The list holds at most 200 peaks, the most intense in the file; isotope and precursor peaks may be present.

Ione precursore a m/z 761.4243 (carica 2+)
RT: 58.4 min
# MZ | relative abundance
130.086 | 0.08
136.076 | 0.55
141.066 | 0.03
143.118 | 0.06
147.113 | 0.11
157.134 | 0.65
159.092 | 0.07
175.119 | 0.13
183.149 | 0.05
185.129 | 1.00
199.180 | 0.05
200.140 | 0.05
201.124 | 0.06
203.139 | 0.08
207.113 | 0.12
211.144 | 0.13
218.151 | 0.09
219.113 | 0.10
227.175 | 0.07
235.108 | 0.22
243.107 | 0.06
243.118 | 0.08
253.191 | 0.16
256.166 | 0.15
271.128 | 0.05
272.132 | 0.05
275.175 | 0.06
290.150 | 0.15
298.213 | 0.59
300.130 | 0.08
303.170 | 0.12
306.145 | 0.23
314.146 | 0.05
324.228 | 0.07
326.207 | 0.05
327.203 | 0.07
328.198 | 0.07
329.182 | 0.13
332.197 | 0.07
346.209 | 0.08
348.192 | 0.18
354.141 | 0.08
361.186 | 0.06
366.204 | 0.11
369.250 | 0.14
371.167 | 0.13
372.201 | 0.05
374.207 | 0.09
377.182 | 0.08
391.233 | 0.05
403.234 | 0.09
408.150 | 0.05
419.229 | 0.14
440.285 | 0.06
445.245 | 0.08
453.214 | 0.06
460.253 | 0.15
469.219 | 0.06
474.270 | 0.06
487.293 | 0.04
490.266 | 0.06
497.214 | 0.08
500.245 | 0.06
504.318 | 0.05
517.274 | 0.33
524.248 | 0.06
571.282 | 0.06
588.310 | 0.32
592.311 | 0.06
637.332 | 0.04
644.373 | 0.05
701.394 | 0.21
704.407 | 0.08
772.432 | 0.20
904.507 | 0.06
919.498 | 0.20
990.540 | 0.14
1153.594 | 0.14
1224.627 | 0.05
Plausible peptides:
* ALLAYAFALAGNQAK (confident, 99%)
Elemental formula: C71H112N18O19
Intensity explained: 73%
Bond coverage: 13 of 14
Species: Equus caballus
Observed mass: 1520.834 Da
Assignments: y1-NH3 at 130.086 | imm(Y) at 136.076 | y1 at 147.113 | a2 at 157.134 | b2 at 185.129 | internal LL-CO at 199.180 | y2-H2O at 200.140 | y2-NH3 at 201.124 | internal AY-CO at 207.113 | y2 at 218.151 | internal AF at 219.113 | internal LL at 227.175 | internal AY at 235.108 | internal NQ at 243.107 | internal ALA at 256.166 | internal AFA at 290.150 | b3 at 298.213 | internal GNQ at 300.130 | internal AYA at 306.145 | internal NQA at 314.146 | y3-H2O at 328.198 | y3-NH3 at 329.182 | internal FAL at 332.197 | y3 at 346.209 | internal LAY at 348.192 | b4 at 369.250 | internal AGNQ at 371.167 | internal AFAL at 403.234 | internal LAYA at 419.229 | internal AYAF at 453.214 | y4 at 460.253 | y5-NH3 at 500.245 | y5 at 517.274 | y6-NH3 at 571.282 | y6 at 588.310 | y7 at 701.394 | y8 at 772.432 | y9 at 919.498 | y10 at 990.540 | y11 at 1153.594 | y12 at 1224.627

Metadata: Sample origin: Equus caballus. Recorded for this sample: material: synovial fluid; health: osteoarthritis; extract: ProteoMiner low-abundance protein enrichment, on-bead tryptic digest. The sample was digested using trypsin. MS used: Q Exactive.